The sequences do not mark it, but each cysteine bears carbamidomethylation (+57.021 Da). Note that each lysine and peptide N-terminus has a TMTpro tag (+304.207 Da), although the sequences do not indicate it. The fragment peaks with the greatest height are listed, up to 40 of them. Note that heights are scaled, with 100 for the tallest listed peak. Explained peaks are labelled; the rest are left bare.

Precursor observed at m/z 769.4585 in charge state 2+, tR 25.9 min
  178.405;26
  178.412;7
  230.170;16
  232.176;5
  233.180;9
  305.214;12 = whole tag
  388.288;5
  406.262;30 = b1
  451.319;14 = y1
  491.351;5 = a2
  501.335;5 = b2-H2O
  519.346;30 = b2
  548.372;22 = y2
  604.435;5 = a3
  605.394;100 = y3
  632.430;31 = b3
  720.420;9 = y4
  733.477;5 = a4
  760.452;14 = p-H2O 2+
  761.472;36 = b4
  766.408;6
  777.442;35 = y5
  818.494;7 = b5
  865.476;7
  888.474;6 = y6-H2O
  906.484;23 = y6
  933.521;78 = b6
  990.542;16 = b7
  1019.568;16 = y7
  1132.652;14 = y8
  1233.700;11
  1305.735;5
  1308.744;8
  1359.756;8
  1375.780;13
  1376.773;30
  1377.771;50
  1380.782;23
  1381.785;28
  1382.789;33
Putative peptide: TLLEGDGPK, probability 99%
PTMs: only the fixed ones; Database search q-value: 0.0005; Measured neutral mass: 1536.902 Da; Termini: one end was not made by the enzyme

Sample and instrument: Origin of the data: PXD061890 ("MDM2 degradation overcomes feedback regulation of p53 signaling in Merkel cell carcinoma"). The sample was sourced from Homo sapiens. Cells lysed in 8 M urea/EPPS, reduced (TCEP), alkylated (iodoacetamide), methanol-chloroform precipitated, trypsin digested, TMT labelled and fractionated; analysed on Orbitrap Fusion Lumos. Cleavage enzyme: trypsin. Mass spectrometer: Orbitrap Fusion Lumos. Fragmentation method: HCD.